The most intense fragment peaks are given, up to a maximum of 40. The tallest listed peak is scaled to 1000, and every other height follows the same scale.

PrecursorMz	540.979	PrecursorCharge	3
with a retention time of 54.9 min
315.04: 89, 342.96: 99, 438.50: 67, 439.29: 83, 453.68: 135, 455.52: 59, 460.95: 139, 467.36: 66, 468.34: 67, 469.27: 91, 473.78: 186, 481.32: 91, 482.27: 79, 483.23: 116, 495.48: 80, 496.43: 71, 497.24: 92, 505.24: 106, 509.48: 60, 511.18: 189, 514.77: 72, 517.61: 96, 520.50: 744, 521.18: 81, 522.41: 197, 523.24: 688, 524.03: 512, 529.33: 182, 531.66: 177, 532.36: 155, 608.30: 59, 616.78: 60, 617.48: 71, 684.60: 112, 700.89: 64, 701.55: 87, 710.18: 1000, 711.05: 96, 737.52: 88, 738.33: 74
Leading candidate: TTWQAIHVPTIVVR
Assignment confidence: 0.90
Share of listed intensity explained: 20%; Bonds covered: 3 of 13; Precursor neutral mass: 1619.915 Da
Ions assigned:
| m/z | ion |
|---|---|
| 342.96 | y6++ |
| 684.60 | y6 |
| 701.55 | b6 |
| 710.18 | y12++ |

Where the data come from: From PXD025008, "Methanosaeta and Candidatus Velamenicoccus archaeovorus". Digestion was done with trypsin. Fragment spectra were generated by CID and measured on LTQ Orbitrap Velos. MS2 resolution: low (0.5 m/z tolerance).